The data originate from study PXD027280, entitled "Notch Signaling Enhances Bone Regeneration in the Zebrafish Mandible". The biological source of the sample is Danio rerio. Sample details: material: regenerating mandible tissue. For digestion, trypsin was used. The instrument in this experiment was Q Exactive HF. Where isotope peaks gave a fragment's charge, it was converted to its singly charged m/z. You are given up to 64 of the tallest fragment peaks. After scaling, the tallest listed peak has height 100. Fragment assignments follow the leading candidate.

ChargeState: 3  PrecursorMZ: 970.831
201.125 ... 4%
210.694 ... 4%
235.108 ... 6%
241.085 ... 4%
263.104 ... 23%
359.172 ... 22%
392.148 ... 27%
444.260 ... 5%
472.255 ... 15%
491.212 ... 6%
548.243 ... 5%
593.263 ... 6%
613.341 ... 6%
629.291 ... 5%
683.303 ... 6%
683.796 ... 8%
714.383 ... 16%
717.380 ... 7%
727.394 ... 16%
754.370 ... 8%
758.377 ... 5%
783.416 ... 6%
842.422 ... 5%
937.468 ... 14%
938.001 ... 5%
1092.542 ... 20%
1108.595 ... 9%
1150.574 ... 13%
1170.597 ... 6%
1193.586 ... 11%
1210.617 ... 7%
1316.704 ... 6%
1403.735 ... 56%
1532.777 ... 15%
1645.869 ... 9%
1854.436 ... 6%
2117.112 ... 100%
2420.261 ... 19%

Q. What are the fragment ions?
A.
613.341 y5
727.394 y6 +N
842.422 y7 +D
1092.542 y9 +HI
1193.586 y10 +T
1403.735 y12 +PI
1532.777 y13 +E
1645.869 y14 +L
2117.112 y18
1108.595 y19++ +V
2420.261 y21 +GF
1210.617 y21++
263.104 b2 +FD
392.148 b3 +E
491.212 b4 +V
548.243 b5 +G
937.468 y8-H2O
758.377 y13-NH3++
235.108 a2
359.172 int(PFN)
472.255 int(PFNI)
714.383 int(PFNILE)

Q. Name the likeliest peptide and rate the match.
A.
1. FDEVGFVPFNILEPITHIDNPVQNR | confident, 99%

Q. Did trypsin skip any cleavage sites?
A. There are none.

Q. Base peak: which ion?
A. m/z 2117.112 corresponds to y18, i.e. the last 18 residues (PFNILEPITHIDNPVQNR), charge 1+.